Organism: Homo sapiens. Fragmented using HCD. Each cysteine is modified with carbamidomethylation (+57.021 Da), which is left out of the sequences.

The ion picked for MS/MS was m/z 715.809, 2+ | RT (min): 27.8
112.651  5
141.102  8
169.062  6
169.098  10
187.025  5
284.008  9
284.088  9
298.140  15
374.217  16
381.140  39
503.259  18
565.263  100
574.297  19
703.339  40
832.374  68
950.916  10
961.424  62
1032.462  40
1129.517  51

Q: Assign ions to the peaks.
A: {"PA-CO internal": 141.102, "b2-H2O": 169.062, "PA internal": 169.098, "b3-H2O": 284.088, "PAE internal": 298.140, "y3": 374.217, "b4-H2O": 381.140, "y4": 503.259, "y10++": 565.263, "y5": 574.297, "y6": 703.339, "y7": 832.374, "y8": 961.424, "y9": 1032.462, "y10": 1129.517}

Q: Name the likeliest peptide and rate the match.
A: EGDPAEEEAEAQR, secure

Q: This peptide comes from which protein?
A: Protein FAM43A (FAM43A, Q8N2R8), residues 288 to 300.

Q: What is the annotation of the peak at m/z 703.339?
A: m/z 703.339, ion y6, the last 6 residues (EAEAQR), charge 1+.

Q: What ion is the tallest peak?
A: The identity of the m/z 565.263 peak is y10++: the last 10 residues (PAEEEAEAQR), charge 2+.

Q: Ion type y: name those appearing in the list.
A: y3, y4, y5, y6, y7, y8, y9 and y10.